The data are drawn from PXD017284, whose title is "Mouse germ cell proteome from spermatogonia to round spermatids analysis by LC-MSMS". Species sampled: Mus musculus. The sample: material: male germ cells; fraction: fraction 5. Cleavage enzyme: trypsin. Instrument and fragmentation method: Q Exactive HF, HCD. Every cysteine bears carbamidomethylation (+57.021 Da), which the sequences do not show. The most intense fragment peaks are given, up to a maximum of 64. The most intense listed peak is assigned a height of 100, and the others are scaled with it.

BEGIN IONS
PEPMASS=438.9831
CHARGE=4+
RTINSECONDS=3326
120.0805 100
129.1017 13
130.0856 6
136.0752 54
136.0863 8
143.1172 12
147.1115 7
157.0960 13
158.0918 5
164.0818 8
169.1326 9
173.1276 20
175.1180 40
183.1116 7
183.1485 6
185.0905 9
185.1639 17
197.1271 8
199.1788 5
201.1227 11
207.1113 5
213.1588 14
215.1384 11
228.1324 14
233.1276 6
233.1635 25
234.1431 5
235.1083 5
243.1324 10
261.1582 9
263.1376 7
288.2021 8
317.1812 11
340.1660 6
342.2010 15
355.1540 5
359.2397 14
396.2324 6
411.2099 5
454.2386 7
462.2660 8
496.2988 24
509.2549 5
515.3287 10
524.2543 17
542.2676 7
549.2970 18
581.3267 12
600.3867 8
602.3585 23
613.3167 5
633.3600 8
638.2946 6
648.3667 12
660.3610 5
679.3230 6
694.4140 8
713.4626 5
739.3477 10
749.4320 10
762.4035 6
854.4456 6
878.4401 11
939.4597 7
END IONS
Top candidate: VLELYSGIGGMHHALR (confidence 0.99)
Chemical formula: C78H125N23O21S; Mass error: -6.2 ppm; Cleavages seen: 10 of 15; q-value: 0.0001; From protein: tRNA (cytosine(38)-C(5))-methyltransferase (Trdmt1, O55055); Taxon: Mus musculus; Observed mass: 1751.903 Da; Stretches of unproven order: V1-L2, L4-G7, G10-M11
Matched peaks:
136.0752: immonium Y
158.0918: y1-NH3
175.1180: y1
185.1639: a2
213.1588: b2
228.1324: internal-GIG
288.2021: y2
317.1812: y5 2+
342.2010: b3
359.2397: y3
411.2099: y7 2+
496.2988: y4
633.3600: y5
762.4035: b7
878.4401: y8